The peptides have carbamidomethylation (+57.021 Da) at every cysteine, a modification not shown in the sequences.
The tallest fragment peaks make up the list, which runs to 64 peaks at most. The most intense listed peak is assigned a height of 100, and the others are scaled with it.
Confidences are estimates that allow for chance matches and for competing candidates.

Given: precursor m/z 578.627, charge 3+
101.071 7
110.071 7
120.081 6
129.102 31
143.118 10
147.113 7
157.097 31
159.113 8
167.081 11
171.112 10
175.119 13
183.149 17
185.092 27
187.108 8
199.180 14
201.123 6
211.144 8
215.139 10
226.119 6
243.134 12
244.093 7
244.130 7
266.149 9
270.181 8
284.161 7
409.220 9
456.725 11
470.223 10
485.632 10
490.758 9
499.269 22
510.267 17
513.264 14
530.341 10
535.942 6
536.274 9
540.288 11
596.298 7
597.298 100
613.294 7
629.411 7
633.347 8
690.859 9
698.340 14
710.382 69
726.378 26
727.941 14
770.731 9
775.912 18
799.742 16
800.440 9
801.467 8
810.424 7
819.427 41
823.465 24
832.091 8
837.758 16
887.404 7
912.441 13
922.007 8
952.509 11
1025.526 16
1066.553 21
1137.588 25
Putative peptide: GAPILATAHMFNFSEK
Confidence: 60%
Measured neutral mass: 1732.859 Da
Fragment matches:
  101.071 a2
  110.071 immonium H
  120.081 immonium F
  129.102 y1-H2O
  147.113 y1
  226.119 b3
  535.942 y14+++
  536.274 y14+++ 13C
  698.340 y12++

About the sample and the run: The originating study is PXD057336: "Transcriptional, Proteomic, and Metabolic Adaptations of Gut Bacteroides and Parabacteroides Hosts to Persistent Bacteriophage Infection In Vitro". The digestion used trypsin. MS instrument: Orbitrap Exploris 480 | fragmentation: HCD.